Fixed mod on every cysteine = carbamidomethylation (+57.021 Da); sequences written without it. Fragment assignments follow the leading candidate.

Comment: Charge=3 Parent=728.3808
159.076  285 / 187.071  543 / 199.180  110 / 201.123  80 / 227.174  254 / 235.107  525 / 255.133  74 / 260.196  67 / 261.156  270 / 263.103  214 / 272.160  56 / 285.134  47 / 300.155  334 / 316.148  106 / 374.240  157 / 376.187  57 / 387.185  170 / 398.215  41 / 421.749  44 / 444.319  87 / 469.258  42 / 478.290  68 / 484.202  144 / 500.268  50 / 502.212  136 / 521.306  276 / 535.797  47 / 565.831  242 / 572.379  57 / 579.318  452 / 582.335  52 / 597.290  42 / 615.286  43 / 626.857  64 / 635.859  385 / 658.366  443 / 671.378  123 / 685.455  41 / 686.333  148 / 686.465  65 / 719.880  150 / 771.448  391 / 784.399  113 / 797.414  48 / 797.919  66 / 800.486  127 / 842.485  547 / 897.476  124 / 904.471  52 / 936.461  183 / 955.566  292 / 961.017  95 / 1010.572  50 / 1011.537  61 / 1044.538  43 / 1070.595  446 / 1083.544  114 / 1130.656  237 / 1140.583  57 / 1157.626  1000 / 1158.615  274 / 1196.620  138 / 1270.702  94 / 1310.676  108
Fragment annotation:
260.196 y2 +LK
444.319 y4 +AL
572.379 y5 +Q
685.455 y6 +L
800.486 y7 +D
1158.615 y10 +DDQ
797.414 y14++
904.471 y16++ +TL
961.017 y17++ +L
263.103 b2 +DF
376.187 b3 +L
784.399 b7
897.476 b8 +L
1140.583 b10 +QD
719.880 y13-H2O++
235.107 a2
797.919 y14++ isotope
Putative peptide: DFLTLHGLQDDQDLQALLK
ID confidence: 0.99
Mods: none
Chemical formula: C97H155N25O32
Error: -2.9 ppm
Backbone bonds with an ion: 12 of 18
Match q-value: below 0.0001
Protein: Phosphoinositide phospholipase C (Plcd1, A0A8C2M9P5)
Organism: Cricetulus griseus
Order taken from the database: D1-F2, T4-L5, H6-G7, D11-Q12, A16-L17, L18-K19
Probable co-eluting peptide: DALSDLALHFLNK/2 at m/z 728.89, with b2 187.071, y2 261.156, b3 300.155, y3 374.240, b4 387.185, b5 502.212, y4 521.306, y5 658.366, b7 686.333, y6 771.448, y7 842.485, y8 955.566, y9 1070.595, b10 1083.544, y10 1157.626, b12 1310.676

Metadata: Sample organism: Cricetulus griseus. Sample details: strain: CHO-K1 (monoclonal antibody producing); material: cells; medium: SFM-II; treatment: 37 °C (no shift). Proteins were digested with trypsin. MS instrument: Orbitrap Eclipse | fragmentation: HCD.